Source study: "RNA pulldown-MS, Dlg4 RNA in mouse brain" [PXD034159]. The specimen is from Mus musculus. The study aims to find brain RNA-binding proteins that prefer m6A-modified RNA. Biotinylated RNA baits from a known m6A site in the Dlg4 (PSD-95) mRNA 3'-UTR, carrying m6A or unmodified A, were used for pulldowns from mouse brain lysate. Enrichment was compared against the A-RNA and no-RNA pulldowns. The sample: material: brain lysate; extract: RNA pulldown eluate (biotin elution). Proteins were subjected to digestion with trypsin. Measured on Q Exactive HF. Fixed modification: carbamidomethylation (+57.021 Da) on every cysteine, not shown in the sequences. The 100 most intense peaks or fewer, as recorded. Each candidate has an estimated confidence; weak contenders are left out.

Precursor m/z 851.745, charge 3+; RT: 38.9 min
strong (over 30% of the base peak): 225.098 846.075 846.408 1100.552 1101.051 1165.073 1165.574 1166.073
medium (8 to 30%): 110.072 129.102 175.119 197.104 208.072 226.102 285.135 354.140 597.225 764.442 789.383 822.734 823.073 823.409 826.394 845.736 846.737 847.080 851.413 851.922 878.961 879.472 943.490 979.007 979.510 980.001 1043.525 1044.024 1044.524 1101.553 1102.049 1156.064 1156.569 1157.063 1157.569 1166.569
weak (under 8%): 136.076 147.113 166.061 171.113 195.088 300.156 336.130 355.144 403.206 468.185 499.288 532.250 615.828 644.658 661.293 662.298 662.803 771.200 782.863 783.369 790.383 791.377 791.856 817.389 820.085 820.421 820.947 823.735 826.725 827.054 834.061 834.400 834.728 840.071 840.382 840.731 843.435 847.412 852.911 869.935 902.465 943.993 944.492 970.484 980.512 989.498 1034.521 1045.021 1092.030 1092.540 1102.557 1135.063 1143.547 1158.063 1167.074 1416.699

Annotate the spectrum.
{"175.119": "y(1) +R", "403.206": "y(3) +NN", "532.250": "y(4) +E", "661.293": "y(5) +E", "789.383": "y(6) +K", "902.465": "y(7) +L", "989.498": "y(8) +S", "615.828": "y(10)++ +IQ", "1416.699": "y(12) +GE", "843.435": "y(14)++ +LR", "878.961": "y(15)++ +A", "943.490": "y(16)++ +E", "979.007": "y(17)++ +A", "1043.525": "y(18)++ +E", "1100.552": "y(19)++ +N", "1165.073": "y(20)++ +E", "822.734": "y(21)+++ +H", "225.098": "b(2) +SH", "354.140": "b(3) +E", "468.185": "b(4) +N", "597.225": "b(5) +E", "782.863": "b(14)++", "826.394": "b(15)++ +S", "970.484": "y(17)-NH3++", "1034.521": "y(18)-H2O++", "1092.030": "y(19)-NH3++", "1156.064": "y(20)-H2O++", "1156.569": "y(20)-NH3++", "336.130": "b(3)-H2O", "197.104": "a(2)", "845.736": "precursor-H2O+++", "846.075": "precursor-NH3+++", "300.156": "internal-GEI", "110.072": "imm H", "226.102": "b(2) isotope", "355.144": "b(3) isotope", "662.298": "y(5) isotope", "783.369": "b(14)++ isotope", "790.383": "y(6) isotope", "823.073": "y(21)+++ isotope", "823.409": "y(21)+++ 2nd isotope", "846.408": "precursor-NH3+++ isotope", "846.737": "precursor-NH3+++ 2nd isotope", "943.993": "y(16)++ isotope", "944.492": "y(16)++ 2nd isotope", "979.510": "y(17)++ isotope", "1044.024": "y(18)++ isotope", "1044.524": "y(18)++ 2nd isotope", "1045.021": "y(18)++ 3rd isotope", "1092.540": "y(19)-NH3++ isotope", "1101.051": "y(19)++ isotope", "1101.553": "y(19)++ 2nd isotope", "1102.049": "y(19)++ 3rd isotope", "1157.063": "y(20)-NH3++ isotope", "1157.569": "y(20)-NH3++ 2nd isotope", "1158.063": "y(20)-NH3++ 3rd isotope", "1165.574": "y(20)++ isotope", "1166.073": "y(20)++ 2nd isotope", "1166.569": "y(20)++ 3rd isotope"}

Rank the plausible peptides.
SHENEAEALRGEIQSLKEENNR (prob. 99%)